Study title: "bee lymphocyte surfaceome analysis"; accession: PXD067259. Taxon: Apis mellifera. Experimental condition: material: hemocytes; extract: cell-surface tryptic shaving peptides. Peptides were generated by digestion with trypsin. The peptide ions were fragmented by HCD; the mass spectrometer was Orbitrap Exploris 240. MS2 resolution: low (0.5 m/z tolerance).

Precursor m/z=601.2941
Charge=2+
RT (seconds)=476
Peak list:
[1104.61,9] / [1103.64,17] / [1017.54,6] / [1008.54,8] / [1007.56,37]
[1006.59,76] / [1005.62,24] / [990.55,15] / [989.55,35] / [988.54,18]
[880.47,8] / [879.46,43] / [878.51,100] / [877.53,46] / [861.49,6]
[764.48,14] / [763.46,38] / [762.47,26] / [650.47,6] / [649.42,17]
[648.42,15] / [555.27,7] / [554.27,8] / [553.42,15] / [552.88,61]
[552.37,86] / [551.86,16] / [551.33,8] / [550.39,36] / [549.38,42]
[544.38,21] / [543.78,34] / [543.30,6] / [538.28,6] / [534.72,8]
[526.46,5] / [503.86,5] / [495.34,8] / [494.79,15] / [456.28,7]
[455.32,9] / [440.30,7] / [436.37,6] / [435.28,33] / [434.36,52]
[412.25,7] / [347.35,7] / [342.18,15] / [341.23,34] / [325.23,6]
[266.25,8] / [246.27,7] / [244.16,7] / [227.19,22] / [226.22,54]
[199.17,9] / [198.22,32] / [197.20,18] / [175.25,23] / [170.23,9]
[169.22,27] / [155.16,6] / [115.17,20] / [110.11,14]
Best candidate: VPQDNVDSTAR
Probability correct: 0.99
PTMs: none
Chemical formula: C48H80N16O20
Monoisotopic mass: 1200.5735 Da
Bonds covered: 10 of 10
From protein: Chitinase-like protein Idgf4 isoform X2 (LOC413324, A0A7M7M4R3)
Location: 275-285
Species: Apis mellifera
Explained peaks: y4 434.36, y8 877.53, y5 549.38, a2 169.22, y7 762.47, y9 1005.62, y1 175.25, b2 197.20, y9-NH3 988.54, y10(2+) 551.86, y6 648.42, y5-H2O(2+) 266.25, a4 412.25, y2 246.27, y3 347.35, b4 440.30, b3 325.23, a5 526.46